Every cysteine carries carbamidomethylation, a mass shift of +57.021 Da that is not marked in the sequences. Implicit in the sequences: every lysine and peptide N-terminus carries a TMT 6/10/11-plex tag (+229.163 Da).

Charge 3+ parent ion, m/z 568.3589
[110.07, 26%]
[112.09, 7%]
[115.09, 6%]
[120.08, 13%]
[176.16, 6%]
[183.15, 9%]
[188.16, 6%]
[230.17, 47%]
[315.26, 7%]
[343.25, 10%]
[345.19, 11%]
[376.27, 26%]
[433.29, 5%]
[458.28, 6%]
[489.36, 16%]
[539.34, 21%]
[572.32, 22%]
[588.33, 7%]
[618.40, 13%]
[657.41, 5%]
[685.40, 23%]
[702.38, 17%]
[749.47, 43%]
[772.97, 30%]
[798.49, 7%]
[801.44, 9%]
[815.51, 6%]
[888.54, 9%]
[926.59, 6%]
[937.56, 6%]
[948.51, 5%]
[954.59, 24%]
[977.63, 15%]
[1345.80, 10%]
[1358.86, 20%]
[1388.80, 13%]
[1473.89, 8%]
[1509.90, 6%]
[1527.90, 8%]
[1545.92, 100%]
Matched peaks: 376.27 [y1 +K], 539.34 [y2 +Y], 749.47 [y4 +PI], 1358.86 [y9], 345.19 [b1 +D], 458.28 [b2 +L], 572.32 [b3 +N], 685.40 [b4 +L], 798.49 [b5 +L], 954.59 [b6 +R], 888.54 [y5-NH3], 937.56 [b6-NH3], 657.41 [a4], 926.59 [a6], 112.09 [immonium R-NH3], 230.17 [tag ion]
Rank 1: DLNLLRPIYK - 0.99
Chemical formula: C74[13C]8H137N17[15N]2O19 | Monoisotopic mass: 1702.0547 Da | Mass error: +0.1 ppm | Cleavages seen: 8 of 9 | Source protein: S-adenosylmethionine synthase (NEMVEDRAFT_v1g181936, A7RTZ9) | Protein's organism: Nematostella vectensis | Measured neutral mass: 1702.055 Da

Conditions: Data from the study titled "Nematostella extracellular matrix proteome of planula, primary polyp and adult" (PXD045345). The specimen is from Nematostella vectensis. The protein sample was treated with trypsin for digestion. Instrument for these spectra: Q Exactive.